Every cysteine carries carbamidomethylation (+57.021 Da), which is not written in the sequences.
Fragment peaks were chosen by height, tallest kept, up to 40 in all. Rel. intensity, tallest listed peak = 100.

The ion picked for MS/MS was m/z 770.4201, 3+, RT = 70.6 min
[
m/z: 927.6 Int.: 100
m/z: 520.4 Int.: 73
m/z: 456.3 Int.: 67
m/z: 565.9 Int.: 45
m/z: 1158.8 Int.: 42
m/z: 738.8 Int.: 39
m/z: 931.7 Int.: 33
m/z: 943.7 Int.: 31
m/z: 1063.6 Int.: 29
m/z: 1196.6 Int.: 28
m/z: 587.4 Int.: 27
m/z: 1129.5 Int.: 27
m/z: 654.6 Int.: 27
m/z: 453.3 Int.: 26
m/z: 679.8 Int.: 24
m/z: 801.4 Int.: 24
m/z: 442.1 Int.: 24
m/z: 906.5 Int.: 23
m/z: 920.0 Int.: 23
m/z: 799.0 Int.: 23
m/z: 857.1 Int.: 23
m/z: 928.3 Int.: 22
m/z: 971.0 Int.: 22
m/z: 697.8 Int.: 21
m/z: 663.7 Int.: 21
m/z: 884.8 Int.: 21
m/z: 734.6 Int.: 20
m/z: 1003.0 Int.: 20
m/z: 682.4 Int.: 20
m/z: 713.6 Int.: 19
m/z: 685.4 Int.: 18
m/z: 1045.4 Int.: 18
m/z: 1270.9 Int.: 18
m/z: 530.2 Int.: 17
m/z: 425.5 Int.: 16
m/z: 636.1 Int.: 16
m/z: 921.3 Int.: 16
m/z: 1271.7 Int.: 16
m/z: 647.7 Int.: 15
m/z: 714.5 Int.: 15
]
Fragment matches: y4 = 456.3, y11^2+ = 520.4, b12^2+ = 636.1, y7 = 713.6, b16^2+ = 799.0, b19^2+ = 927.6, b9 or y19^2+ = 931.7, b12 = 1270.9, b12 M+1 = 1271.7
Interpretation: ALFDLGNAEIILPAASDAAAPLR
ID confidence: tentative
Alternatives: n/a
Neutral mass: 2308.238 Da

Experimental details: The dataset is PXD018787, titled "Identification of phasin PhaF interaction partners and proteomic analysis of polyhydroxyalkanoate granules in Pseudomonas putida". The sample analysed here came from Pseudomonas putida KT2440. Recorded for this sample: strain: KT2440; material: PHA granules; medium: M63 nitrogen-limited minimal medium with 15 mM sodium octanoate; time: 24 hours; extract: sucrose gradient granule isolation. Proteolysis was carried out with trypsin. The instrument in this experiment was LTQ Orbitrap Velos; ions were fragmented by CID. MS2 resolution: low (0.5 m/z tolerance).